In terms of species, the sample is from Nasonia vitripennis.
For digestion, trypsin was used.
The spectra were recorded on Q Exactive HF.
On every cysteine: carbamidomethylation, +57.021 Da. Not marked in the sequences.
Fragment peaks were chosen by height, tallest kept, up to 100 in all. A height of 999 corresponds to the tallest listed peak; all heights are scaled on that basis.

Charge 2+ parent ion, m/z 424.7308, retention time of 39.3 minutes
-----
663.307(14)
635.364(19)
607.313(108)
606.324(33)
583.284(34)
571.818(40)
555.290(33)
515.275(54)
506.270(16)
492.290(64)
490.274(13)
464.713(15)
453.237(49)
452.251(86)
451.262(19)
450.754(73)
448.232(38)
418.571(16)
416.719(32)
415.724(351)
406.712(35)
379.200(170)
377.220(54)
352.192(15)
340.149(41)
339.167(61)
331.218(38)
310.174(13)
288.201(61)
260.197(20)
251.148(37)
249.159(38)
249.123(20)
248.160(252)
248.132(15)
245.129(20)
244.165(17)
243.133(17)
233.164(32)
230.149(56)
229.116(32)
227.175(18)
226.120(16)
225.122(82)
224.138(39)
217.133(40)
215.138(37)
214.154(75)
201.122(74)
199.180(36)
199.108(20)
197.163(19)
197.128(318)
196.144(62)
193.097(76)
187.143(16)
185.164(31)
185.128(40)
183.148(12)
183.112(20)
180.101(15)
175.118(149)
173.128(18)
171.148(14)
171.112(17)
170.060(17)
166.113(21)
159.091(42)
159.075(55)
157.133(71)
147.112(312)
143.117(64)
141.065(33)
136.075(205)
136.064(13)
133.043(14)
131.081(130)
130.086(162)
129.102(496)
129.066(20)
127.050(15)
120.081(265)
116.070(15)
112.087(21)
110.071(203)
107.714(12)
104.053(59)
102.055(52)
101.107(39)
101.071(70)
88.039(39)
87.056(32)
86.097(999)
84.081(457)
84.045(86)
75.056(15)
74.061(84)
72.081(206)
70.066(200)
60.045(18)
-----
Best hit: QLDLMTK
Match probability: 99%
Error: -0.3 ppm
Backbone bonds with an ion: 4 of 6
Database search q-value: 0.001
Protein: Peroxin-19 (100122352, A0A7M7GCY9)
Protein positions: 216-222
Taxon: Nasonia vitripennis
Observed mass: 847.447 Da
Ion assignments: 74.06 = immonium T, 84.05 = immonium Q-NH3, 84.08 = immonium K-NH3, 86.10 = immonium L/I, 88.04 = immonium D, 101.07 = a1, 101.11 = immonium K, 104.05 = immonium M, 129.10 = y1-H2O, 130.09 = y1-NH3, 147.11 = y1, 214.15 = a2, 224.14 = b2-H2O, 225.12 = b2-NH3, 230.15 = y2-H2O, 248.16 = y2, 339.17 = b3-H2O, 340.15 = b3-NH3, 379.20 = y3, 415.72 = prec-H2O 2+, 452.25 = b4-H2O, 453.24 = b4-NH3, 583.28 = b5-H2O, 607.31 = y5